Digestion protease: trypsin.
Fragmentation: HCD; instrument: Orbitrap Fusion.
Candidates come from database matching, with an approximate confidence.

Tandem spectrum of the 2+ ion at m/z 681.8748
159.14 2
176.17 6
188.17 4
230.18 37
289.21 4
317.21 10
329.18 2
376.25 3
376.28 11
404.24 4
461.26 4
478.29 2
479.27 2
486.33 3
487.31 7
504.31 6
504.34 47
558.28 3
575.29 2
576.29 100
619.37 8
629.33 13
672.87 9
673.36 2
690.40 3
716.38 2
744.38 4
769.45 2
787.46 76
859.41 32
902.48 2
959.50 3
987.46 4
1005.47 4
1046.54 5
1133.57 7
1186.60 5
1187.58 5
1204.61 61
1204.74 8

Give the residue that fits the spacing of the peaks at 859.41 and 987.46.
Here the gap is 128.05, a match for glutamine (Q) with its residue mass of 128.06.

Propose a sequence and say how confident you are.
(tmt)-SSGDPADQK(tmt)
Confidence: 0.99

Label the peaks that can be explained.
376.28 y1+ | 504.34 y2+ | 619.37 y3+ | 690.40 y4+ | 787.46 y5+ | 902.48 y6+ | 959.50 y7+ | 1046.54 y8+ | 317.21 b1+ | 404.24 b2+ | 461.26 b3+ | 576.29 b4+ | 744.38 b6+ | 859.41 b7+ | 987.46 b8+ | 486.33 y2-H2O+ | 487.31 y2-NH3+ | 769.45 y5-H2O+ | 558.28 b4-H2O+ | 289.21 a1+ | 376.25 a2+ | 716.38 a6+ | 672.87 precursor-H2O++ | 673.36 precursor-NH3++

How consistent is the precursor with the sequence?
A theoretical m/z of 681.8669 puts the error at +11.6 ppm.

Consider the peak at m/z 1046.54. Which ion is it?
Peak at m/z 1046.54, assigned y8+: the last 8 residues (SGDPADQK), charge 1+.

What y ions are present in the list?
y1, y2, y3, y4, y5, y6, y7 and y8.